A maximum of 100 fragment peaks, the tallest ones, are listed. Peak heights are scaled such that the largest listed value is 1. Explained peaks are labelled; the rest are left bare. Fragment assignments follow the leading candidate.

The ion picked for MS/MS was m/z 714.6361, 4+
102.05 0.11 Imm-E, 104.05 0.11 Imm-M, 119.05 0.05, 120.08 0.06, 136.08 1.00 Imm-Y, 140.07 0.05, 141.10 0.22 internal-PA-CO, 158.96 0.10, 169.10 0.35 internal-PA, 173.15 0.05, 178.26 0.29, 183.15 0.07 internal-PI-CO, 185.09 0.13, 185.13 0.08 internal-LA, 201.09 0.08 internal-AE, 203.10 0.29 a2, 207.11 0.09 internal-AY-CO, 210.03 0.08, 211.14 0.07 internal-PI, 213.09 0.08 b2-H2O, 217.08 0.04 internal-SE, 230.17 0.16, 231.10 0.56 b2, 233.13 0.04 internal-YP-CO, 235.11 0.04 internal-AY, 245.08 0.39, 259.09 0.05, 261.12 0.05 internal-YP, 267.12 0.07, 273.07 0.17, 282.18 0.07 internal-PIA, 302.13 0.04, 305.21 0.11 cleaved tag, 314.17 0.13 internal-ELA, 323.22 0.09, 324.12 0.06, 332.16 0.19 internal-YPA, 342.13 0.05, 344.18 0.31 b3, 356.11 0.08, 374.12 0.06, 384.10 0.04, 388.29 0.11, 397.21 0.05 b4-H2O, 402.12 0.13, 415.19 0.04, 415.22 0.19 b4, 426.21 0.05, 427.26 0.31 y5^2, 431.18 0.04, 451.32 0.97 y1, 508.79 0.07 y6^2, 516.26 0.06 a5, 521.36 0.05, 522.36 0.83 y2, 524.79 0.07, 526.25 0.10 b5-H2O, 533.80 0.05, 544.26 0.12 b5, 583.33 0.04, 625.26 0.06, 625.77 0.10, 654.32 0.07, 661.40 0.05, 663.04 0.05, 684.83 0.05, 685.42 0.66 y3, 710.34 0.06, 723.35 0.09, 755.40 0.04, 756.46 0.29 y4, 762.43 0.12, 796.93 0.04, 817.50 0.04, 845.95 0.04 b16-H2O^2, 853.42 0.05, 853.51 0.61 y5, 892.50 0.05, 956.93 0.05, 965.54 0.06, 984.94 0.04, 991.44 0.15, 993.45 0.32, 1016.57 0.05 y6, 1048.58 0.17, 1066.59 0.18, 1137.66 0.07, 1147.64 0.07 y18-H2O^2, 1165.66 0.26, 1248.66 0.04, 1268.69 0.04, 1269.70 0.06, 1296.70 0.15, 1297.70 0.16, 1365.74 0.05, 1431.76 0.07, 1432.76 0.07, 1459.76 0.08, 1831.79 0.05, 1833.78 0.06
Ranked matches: {"TELAEPIAIRPTSETVMYPAYAK(tmtpro)": "good, 90%"}
Mods: a TMTpro tag on K23
Chemical formula: C123[13C]7H208N28[15N]2O39S
Calculated monoisotopic mass: 2854.5111 Da
Precursor mass error: +1.5 ppm
Precursor neutral mass: 2854.515 Da

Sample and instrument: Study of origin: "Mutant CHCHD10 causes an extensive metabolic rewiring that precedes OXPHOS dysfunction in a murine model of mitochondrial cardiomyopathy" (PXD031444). Derived from Mus musculus. Conditions of this sample: material: heart. Digestion protease: trypsin. Instrument used: Orbitrap Fusion Lumos. Fragmentation used: HCD.